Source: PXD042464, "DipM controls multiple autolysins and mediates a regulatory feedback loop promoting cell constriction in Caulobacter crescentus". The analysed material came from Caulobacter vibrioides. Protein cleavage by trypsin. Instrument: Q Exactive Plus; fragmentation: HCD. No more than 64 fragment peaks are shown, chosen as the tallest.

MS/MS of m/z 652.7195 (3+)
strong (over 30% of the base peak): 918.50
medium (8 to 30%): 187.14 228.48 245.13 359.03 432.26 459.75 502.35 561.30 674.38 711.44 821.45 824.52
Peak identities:
ion	m/z
y4	432.26
y5 +E	561.30
y6 +L	674.38
y7 +F	821.45
y8 +P	918.50
y8^2	459.75
b7	711.44
b8 +I	824.52
a2	187.14
int. PF	245.13
Possible sequences: {"TLKPGITILTPFLETVGR": "probable, 90%"}
Mods: none | Chemical formula: C91H154N22O25 | Precursor mass error: -4.5 ppm | Matched intensity: 83% | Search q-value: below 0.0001 | Protein match: Protein QmcA (CCNA_03485, A0A0H3CDE5) | Position in protein: 41-58 | Species: Caulobacter vibrioides | Precursor neutral mass: 1955.137 Da | Order not fixed by the main ion series: T1-T7, L9-T10, T15-R18